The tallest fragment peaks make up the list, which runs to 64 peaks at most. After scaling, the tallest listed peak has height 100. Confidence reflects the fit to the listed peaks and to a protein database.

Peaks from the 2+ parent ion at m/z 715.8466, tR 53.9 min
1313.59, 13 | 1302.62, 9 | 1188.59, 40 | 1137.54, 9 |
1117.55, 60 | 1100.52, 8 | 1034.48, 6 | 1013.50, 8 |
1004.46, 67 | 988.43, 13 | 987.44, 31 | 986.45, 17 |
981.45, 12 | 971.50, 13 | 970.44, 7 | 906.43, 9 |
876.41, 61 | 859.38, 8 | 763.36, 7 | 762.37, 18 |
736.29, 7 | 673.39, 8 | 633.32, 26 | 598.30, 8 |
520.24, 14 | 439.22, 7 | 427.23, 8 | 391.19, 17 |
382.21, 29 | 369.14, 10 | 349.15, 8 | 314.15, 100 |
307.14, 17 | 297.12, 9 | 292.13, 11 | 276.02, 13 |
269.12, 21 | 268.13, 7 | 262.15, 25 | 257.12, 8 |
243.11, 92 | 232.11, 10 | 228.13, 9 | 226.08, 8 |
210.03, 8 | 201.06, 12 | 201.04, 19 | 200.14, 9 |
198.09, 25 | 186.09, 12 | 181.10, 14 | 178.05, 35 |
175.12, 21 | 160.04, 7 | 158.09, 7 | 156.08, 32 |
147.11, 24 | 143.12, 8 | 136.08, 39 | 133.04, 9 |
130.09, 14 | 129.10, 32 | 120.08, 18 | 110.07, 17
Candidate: [Carbamidomethyl]-ANALQNELEESR (prob. 80%)
Precursor neutral mass: 1429.679 Da
Annotated peaks: y1-NH3 158.09, y1 175.12, internal NA 186.09, b2-NH3 226.08, b2 243.11, y2 262.15, b3-NH3 297.12, b3 314.15, y3 391.19, b4 427.23, y4 520.24, y5 633.32, y6 762.37, y7-NH3 859.38, y7 876.41, y8-H2O 986.45, y8-NH3 987.44, y8 1004.46, y9-NH3 1100.52, y9 1117.55, y10 1188.59, y11 1302.62

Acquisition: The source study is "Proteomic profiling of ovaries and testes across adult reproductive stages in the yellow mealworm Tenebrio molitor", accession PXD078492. The sample derives from Tenebrio molitor. The study profiles the proteomes of adult yellow mealworm gonads to follow reproductive ageing. Ovaries and testes were taken from one eclosion cohort at 1, 20 and 50 days after eclosion: newly emerged adults, peak oviposition and post-peak. The proteins were cleaved with trypsin. Acquisition: HCD on Q Exactive HF.